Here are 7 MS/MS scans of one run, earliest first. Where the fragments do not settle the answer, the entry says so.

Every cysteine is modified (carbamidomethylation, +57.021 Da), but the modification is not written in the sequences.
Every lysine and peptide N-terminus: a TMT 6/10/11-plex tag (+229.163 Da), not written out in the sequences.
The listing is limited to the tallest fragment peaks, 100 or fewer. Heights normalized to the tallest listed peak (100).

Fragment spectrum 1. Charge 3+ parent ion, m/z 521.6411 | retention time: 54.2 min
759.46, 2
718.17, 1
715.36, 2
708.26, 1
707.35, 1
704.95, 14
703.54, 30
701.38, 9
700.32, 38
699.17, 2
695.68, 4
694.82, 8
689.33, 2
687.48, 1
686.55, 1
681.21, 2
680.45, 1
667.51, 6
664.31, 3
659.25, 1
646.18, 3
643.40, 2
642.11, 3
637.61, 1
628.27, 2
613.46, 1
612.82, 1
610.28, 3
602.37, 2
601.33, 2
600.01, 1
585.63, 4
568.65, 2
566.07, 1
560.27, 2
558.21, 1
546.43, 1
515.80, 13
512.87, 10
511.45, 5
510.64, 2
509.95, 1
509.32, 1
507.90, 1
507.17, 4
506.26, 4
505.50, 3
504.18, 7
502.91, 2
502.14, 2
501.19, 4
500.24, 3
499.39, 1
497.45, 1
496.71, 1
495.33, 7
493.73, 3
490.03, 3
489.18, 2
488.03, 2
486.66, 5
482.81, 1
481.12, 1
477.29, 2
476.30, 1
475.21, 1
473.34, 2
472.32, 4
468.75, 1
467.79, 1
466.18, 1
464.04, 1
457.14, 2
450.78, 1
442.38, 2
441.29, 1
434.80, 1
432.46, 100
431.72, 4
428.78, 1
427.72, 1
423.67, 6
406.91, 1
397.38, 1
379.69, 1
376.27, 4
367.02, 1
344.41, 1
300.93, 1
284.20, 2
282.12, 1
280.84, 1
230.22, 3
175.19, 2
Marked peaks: 432.46 = y5²⁺, 490.03 = y6²⁺, 472.32 = b2, 700.32 = b4, 694.82 = b8²⁺, 515.80 = prec-H2O³⁺, 473.34 = b2 M+1, 701.38 = b4 M+1
Best match: NQIDMSLKR (0.70); else NQEVKIAM(+15.99)R (0.25)
The fragments do not clearly separate these candidates.
Observed mass: 1561.901 Da

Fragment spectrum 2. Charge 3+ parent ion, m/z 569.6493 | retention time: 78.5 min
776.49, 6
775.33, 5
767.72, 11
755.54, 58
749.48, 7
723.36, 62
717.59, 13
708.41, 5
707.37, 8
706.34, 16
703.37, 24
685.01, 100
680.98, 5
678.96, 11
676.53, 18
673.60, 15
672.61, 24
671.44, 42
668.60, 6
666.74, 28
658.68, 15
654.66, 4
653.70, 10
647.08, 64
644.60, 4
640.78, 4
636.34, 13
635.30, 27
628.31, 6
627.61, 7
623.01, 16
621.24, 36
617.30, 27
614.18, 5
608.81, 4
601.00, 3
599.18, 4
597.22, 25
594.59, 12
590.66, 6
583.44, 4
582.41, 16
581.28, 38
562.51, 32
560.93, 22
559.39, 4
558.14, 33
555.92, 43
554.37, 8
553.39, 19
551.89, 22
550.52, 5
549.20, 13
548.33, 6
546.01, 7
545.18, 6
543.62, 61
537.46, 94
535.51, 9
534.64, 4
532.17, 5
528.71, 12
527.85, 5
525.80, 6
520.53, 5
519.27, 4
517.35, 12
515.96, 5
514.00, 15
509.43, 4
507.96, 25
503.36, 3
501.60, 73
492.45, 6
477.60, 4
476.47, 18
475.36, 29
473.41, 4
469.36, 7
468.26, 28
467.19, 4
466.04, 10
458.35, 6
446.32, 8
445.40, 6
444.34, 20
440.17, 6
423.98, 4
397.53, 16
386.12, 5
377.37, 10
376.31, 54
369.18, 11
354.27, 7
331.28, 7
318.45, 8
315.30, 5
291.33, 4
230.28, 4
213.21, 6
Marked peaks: 376.31 = y1, 475.36 = y2, 635.30 = y3, 706.34 = y4, 501.60 = b8²⁺, 617.30 = y3-H2O or b10²⁺, 636.34 = y3 M+1, 707.37 = y4 M+1
Best match: FVPADGNAACVK (0.90)
Precursor error: +2.0 ppm
Source protein: Histone-lysine N-methyltransferase KMT5C (KMT5C, Q86Y97)
Protein positions: 191-202
Observed mass: 1705.926 Da

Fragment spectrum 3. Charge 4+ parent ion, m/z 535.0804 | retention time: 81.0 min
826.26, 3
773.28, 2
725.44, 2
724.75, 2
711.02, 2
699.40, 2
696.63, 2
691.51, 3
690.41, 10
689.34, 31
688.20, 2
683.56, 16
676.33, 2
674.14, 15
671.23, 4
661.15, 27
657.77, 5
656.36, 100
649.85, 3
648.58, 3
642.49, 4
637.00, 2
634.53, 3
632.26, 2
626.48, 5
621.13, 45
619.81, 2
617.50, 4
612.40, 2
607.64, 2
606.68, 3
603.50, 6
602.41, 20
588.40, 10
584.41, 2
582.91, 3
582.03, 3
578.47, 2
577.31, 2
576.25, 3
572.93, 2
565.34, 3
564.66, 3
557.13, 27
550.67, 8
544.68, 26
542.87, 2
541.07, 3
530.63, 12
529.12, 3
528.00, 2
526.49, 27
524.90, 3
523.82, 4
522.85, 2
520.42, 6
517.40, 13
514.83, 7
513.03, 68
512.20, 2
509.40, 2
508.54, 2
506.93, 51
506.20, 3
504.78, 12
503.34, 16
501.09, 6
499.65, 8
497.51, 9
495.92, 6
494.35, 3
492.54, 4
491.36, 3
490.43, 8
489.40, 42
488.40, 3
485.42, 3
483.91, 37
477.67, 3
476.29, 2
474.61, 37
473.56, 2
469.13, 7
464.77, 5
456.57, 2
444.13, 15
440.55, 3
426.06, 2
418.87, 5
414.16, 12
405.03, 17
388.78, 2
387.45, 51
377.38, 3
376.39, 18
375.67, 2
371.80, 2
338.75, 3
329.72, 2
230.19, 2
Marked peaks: 376.39 = y1, 489.40 = y2, 602.41 = y3, 689.34 = y4, 387.45 = b3²⁺, 444.13 = b4²⁺, 557.13 = b6²⁺, 621.13 = b7²⁺, 656.36 = b8²⁺, 483.91 = b9³⁺, 550.67 = b11³⁺, 588.40 = b12³⁺, 674.14 = y10-H2O²⁺, 513.03 = b10³⁺ or y7²⁺, 530.63 = prec-H2O⁴⁺, 377.38 = y1 M+1, 490.43 = y2 M+1, 603.50 = y3 M+1, 690.41 = y4 M+1
Best match: KADLPEQAHSIIK (0.99)
Precursor error: +2.3 ppm
Source protein: Apoptotic protease-activating factor 1 (APAF1, O14727)
Protein positions: 303-315
Observed mass: 2136.292 Da

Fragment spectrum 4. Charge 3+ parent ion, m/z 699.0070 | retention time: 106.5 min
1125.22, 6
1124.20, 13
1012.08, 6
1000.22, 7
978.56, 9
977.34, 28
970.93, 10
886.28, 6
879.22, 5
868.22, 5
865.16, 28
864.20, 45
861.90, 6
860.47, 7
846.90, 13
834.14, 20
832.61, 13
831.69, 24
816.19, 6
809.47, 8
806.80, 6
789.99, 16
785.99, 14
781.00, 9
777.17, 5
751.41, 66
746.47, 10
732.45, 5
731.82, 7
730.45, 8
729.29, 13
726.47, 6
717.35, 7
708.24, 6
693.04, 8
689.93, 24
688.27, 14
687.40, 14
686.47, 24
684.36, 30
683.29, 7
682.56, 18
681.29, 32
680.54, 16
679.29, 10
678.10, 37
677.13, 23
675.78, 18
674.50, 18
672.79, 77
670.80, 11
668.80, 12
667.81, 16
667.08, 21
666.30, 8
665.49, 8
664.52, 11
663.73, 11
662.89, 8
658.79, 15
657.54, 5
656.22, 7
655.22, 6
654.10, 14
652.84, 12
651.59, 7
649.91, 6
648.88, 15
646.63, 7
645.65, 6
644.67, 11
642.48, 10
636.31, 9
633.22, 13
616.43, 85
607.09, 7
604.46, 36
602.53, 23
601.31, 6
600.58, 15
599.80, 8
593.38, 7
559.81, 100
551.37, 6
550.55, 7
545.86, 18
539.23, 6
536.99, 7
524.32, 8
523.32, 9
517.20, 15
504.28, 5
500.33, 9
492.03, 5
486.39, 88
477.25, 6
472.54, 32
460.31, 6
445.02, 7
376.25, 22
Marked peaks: 517.20 = y5, 751.41 = y7, 376.25 = y7²⁺, 864.20 = y8, 977.34 = y9, 688.27 = y13²⁺, 731.82 = y14²⁺, 504.28 = b2, 633.22 = b3, 777.17 = b5, 834.14 = b6, 486.39 = b7²⁺, 559.81 = b8²⁺, 616.43 = b9²⁺, 672.79 = b10²⁺, 746.47 = b11²⁺, 789.99 = b12²⁺, 846.90 = b14²⁺, 816.19 = b6-H2O, 865.16 = y8 M+1
Best match: NCESGGHFIIFSGGMPR (0.99)
Precursor error: +0.7 ppm
Source protein: Lethal(2) giant larvae protein homolog 1 (LLGL1, Q15334)
Protein positions: 298-314
Observed mass: 2093.999 Da

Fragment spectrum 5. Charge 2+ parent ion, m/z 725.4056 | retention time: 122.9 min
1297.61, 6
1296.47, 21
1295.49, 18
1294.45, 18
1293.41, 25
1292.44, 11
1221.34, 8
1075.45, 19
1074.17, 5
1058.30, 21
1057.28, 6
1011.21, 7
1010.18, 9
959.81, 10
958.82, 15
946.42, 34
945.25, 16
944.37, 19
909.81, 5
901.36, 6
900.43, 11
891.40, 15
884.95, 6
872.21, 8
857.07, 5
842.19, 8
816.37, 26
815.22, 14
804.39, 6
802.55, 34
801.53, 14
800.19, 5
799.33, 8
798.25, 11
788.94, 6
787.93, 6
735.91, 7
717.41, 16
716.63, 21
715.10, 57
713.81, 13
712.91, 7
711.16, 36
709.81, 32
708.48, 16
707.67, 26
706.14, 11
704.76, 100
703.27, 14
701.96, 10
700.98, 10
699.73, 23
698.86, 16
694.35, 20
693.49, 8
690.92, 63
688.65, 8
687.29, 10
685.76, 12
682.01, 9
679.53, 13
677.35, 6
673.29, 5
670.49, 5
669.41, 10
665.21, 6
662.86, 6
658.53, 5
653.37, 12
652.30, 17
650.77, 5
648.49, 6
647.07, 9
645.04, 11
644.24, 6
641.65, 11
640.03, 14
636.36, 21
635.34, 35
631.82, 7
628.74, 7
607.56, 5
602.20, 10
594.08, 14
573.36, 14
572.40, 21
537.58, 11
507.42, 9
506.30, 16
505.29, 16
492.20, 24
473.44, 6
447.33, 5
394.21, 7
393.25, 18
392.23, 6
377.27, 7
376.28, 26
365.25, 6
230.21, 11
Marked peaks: 376.28 = y1, 505.29 = y2, 652.30 = y3, 944.37 = y5, 393.25 = b1, 635.34 = b3, 365.25 = a1, 716.63 = prec-H2O²⁺, 377.27 = y1 M+1, 394.21 = b1 M+1
Best match: YLEYFEK (0.90)
Precursor error: +0.6 ppm
Source protein: Tetratricopeptide repeat protein 13 (TTC13, Q8NBP0)
Protein positions: 613-619
Observed mass: 1448.797 Da

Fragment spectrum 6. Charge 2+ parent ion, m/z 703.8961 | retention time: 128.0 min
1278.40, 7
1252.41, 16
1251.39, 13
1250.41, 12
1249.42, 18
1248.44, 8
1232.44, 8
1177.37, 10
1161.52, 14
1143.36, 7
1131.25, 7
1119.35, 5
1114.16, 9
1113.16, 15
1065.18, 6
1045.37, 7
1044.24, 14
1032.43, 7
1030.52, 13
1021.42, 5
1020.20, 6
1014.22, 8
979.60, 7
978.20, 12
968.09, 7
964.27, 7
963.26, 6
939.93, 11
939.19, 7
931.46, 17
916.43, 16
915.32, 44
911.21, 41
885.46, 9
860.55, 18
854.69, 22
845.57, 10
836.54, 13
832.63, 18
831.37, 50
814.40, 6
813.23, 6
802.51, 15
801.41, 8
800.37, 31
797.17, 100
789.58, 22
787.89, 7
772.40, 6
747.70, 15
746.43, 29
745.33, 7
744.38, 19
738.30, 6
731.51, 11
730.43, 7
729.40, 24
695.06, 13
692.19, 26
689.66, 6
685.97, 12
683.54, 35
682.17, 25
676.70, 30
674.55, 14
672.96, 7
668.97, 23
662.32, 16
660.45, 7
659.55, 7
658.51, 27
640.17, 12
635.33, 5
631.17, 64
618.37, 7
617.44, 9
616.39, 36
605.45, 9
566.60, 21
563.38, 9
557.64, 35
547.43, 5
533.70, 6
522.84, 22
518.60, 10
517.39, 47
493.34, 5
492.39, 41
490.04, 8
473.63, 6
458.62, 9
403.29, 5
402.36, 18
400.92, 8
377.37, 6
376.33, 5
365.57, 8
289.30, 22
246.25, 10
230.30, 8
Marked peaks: 246.25 = y2, 547.43 = y5, 731.51 = y7, 802.51 = y8, 915.32 = y9, 458.62 = y9²⁺, 1030.52 = y10, 377.37 = b1, 492.39 = b2, 605.45 = b3, 676.70 = b4, 789.58 = b5, 860.55 = b6, 931.46 = b7, 658.51 = b4-H2O, 695.06 = prec-H2O²⁺, 493.34 = b2 M+1, 659.55 = b4-H2O M+1, 916.43 = y9 M+1
Best match: FDLALAATEAR (0.99)
Precursor error: +0.6 ppm
Source protein: RNA polymerase-associated protein CTR9 homolog (CTR9, Q6PD62)
Protein positions: 805-815
Observed mass: 1405.778 Da

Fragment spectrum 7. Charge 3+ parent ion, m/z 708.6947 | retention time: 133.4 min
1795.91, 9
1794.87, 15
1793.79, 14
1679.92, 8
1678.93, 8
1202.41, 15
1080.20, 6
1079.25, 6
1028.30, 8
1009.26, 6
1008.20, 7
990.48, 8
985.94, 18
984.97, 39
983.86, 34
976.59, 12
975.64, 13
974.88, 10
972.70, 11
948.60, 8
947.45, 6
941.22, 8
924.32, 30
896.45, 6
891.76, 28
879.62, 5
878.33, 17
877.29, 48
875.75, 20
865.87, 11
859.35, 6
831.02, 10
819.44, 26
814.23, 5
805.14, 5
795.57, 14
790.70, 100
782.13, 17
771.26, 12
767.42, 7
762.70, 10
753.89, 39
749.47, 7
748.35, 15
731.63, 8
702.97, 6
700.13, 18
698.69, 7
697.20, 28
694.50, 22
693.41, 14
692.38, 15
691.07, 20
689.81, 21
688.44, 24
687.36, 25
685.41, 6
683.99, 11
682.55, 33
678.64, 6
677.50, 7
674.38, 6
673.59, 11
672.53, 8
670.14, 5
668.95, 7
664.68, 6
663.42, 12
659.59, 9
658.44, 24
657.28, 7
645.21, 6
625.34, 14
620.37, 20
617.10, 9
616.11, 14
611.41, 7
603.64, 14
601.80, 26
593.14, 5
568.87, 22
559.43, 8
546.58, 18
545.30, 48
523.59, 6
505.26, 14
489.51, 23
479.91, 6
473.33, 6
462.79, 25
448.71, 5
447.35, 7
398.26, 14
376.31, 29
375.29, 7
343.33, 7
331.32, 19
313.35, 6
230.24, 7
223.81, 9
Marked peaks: 331.32 = y2, 223.81 = y3²⁺, 479.91 = y8²⁺, 523.59 = y9²⁺, 790.70 = y14²⁺, 891.76 = y16²⁺, 343.33 = b1, 545.30 = b3, 692.38 = b4, 877.29 = b6, 668.95 = b11²⁺, 1678.93 = b14, 1793.79 = b15, 975.64 = b16²⁺, 313.35 = y2-H2O, 657.28 = y5-NH3, 859.35 = b6-H2O, 990.48 = b7-H2O, 831.02 = b14-H2O²⁺, 702.97 = prec-H2O³⁺, 878.33 = b6 M+1, 1679.92 = b14 M+1, 1794.87 = b15 M+1
Best match: ISDFGQMASGLNIDDRR (0.99)
Precursor error: -0.5 ppm
Source protein: Microtubule-associated protein 2 (MAP2, P11137)
Protein positions: 1050-1066
Observed mass: 2123.062 Da

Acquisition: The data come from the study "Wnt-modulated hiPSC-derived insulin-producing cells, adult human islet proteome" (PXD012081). The sample derives from Homo sapiens. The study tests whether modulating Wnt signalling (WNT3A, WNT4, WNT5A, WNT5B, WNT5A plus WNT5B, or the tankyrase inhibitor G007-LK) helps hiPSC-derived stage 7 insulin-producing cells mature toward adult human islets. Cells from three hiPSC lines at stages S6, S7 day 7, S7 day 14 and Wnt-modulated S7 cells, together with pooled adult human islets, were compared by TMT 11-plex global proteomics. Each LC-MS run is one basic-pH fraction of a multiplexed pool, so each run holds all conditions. Conditions of this sample: run type: fraction series; material: hiPSC-derived pancreatic endocrine cells and adult pancreatic islets (mixed in TMT pool); extract: basic pH reversed-phase peptide fraction. Protease for the digest: trypsin. For these measurements the instrument was Orbitrap Fusion and fragmentation was done by CID. Expect fragment mass errors of up to 0.5 m/z.